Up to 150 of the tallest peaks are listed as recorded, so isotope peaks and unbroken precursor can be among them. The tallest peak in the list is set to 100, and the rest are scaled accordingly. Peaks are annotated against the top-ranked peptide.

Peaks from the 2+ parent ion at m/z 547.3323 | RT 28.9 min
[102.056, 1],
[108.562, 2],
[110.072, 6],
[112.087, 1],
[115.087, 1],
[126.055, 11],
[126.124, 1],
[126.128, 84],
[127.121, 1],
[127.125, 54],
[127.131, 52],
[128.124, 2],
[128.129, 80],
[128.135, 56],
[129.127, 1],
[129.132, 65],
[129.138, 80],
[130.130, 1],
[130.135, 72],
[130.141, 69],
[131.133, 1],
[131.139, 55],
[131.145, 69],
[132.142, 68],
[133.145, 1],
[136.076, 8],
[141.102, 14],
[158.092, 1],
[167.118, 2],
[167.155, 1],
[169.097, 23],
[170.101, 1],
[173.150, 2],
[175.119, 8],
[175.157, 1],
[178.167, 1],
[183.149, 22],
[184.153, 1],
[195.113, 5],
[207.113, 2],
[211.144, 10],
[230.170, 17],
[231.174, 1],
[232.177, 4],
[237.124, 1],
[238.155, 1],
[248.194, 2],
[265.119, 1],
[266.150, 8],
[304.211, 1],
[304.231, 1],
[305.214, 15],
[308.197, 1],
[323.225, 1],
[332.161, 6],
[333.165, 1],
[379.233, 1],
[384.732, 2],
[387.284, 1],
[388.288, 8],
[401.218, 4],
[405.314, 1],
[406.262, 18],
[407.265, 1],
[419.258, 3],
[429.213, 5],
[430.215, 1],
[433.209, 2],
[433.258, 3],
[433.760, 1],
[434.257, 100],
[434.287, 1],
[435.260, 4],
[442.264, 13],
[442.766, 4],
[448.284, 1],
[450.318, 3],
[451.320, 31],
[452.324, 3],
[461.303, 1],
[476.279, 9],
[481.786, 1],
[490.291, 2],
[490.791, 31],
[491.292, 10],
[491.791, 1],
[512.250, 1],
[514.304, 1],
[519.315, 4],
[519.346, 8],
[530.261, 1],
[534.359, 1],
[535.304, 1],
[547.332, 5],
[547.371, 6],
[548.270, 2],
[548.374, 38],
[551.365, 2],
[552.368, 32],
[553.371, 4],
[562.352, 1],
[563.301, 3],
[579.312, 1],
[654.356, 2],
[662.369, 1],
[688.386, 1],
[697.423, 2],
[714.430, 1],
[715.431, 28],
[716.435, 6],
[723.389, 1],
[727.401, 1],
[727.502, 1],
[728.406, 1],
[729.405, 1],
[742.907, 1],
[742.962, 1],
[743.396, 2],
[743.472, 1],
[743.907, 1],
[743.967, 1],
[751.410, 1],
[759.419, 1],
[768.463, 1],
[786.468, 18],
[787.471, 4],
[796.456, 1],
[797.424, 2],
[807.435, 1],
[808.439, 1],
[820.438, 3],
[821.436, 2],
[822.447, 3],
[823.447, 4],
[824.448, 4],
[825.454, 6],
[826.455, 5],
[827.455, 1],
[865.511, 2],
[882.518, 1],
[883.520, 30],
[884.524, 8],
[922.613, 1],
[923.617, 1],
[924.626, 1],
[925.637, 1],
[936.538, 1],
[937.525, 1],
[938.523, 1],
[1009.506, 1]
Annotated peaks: 126.128 tag reporter | 129.138 tag reporter | 128.129 tag reporter | 130.135 tag reporter | 131.145 tag reporter | 130.141 tag reporter | 132.142 tag reporter | 129.132 tag reporter | 128.135 tag reporter | 131.139 tag reporter | 127.125 tag reporter | 127.131 tag reporter | 552.368 y2 | 451.320 y1 | 490.791 y6^2+ | 883.520 y5 | 715.431 y3 | 169.097 int(PA) | 183.149 a2 | 786.468 y4 | 305.214 whole tag | 141.102 int(PA-CO) | 442.264 y5^2+ | 211.144 b2 | 491.292 y6^2+ isotope | 266.150 int(PPA) | 136.076 immonium Y | 884.524 y5 isotope | 332.161 int(PAY) | 716.435 y3 isotope | 195.113 int(PP) | 429.213 int(PPAY) | 547.332 precursor^2+ | 553.371 y2 isotope | 787.471 y4 isotope | 442.766 y5^2+ isotope | 433.258 y5-H2O^2+ | 452.324 y1 isotope | 167.118 int(PP-CO) | 697.423 y3-H2O | 865.511 y5-H2O | 128.124 tag reporter | 384.732 y4-H2O^2+ | 433.209 int(PAYT) | 126.124 tag reporter | 530.261 int(PPAYT) | 534.359 y2-H2O | 481.786 y6-H2O^2+ | 130.130 tag reporter | 170.101 int(PA) isotope | 127.121 tag reporter | 184.153 a2 isotope | 308.197 b3 | 265.119 int(YT) | 237.124 int(YT-CO) | 333.165 int(PAY) isotope | 129.127 tag reporter | 491.791 y6^2+ 2nd isotope | 131.133 tag reporter | 379.233 b4 | 768.463 y4-H2O | 133.145 tag reporter | 430.215 int(PPAY) isotope | 433.760 y5-H2O^2+ isotope
Peptide: IPPAYTK[+304.2071]
Assignment confidence: near certain
PTMs: a TMTpro tag on K7
Elemental formula: C46[13C]7H85N9[15N]2O13
Intensity explained: 77%
Cleavages seen: 6 of 6
Order not fixed by the main ion series: none

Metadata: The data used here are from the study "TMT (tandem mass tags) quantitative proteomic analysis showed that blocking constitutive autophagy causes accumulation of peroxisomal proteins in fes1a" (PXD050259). Taxon: Arabidopsis thaliana. Sample details: material: seedlings; medium: MS solid medium. The proteins were cleaved with trypsin. Instrument and fragmentation method: Q Exactive HF, HCD.